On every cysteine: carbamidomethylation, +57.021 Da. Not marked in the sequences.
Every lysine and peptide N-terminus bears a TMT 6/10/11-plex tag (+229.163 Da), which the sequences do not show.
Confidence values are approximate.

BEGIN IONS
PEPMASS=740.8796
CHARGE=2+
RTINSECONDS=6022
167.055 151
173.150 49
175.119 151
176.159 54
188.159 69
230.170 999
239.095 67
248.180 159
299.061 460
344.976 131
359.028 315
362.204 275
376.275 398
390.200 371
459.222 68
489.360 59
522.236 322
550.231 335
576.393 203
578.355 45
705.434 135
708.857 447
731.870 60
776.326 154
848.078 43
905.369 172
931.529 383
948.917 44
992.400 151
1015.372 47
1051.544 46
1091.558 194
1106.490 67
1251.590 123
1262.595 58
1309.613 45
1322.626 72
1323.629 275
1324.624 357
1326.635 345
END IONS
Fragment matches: 376.28 y1, 489.36 y2, 576.39 y3, 705.43 y4, 931.53 y6, 1091.56 y7, 390.20 b1, 550.23 b2, 776.33 b4, 905.37 b5, 992.40 b6, 362.20 a1, 522.24 a2, 731.87 parent-H2O++, 230.17 whole tag
Interpretation: CCPEESLK [0.99]
Mass error: -1.4 ppm; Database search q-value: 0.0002; Protein: Proteasome activator complex subunit 4 (PSME4, Q14997); Protein positions: 637-644; Neutral mass: 1479.745 Da

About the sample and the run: The origin of the sample is Homo sapiens. The digesting enzyme was trypsin. Acquisition details: instrument Q Exactive, fragmentation HCD.